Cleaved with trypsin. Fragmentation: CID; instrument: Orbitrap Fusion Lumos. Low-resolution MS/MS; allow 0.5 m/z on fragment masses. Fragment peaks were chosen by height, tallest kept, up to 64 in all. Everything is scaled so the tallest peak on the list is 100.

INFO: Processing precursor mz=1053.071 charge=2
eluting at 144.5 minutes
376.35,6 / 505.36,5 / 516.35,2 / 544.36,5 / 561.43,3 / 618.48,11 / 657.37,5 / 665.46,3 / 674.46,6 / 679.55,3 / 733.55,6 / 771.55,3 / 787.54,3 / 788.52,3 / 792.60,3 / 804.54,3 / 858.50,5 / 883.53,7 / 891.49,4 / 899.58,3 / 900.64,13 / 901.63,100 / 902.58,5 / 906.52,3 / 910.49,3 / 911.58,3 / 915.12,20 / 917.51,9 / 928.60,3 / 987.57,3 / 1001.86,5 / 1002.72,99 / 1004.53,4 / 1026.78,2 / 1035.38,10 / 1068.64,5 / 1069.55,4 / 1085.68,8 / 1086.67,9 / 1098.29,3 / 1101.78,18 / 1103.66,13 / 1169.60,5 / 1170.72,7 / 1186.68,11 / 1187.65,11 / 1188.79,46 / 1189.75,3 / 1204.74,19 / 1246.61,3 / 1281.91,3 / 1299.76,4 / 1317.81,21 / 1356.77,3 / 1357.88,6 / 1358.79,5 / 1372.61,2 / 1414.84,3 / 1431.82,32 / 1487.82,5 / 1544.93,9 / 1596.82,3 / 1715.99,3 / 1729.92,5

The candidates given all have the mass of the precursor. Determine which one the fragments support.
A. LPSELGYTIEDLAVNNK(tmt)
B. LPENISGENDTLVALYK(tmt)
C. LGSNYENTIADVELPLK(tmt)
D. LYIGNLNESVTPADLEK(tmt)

D

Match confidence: almost certain
Peaks accounted for:
ion	m/z
y1	376.35
y2	505.36
y3	618.48
y4	733.55
y5	804.54
y6	901.63
y7	1002.72
y8	1101.78
y9	1188.79
y10	1317.81
y11	1431.82
y12	1544.93
y14	1715.99
y14²⁺	858.50
y15²⁺	915.12
b5	561.43
b6	674.46
b7	788.52
b8	917.51
b9	1004.53
b10	1103.66
b11	1204.74
b14	1487.82
b16	1729.92
y5-NH3	787.54
y6-H2O	883.53
y9-H2O	1170.72
y10-H2O	1299.76
y11-NH3	1414.84
b5-NH3	544.36
b6-NH3	657.37
b7-NH3	771.55
b8-H2O	899.58
b8-NH3	900.64
b9-NH3	987.57
b10-H2O	1085.68
b10-NH3	1086.67
b11-H2O	1186.68
y6 M+1	902.58
y9 M+1	1189.75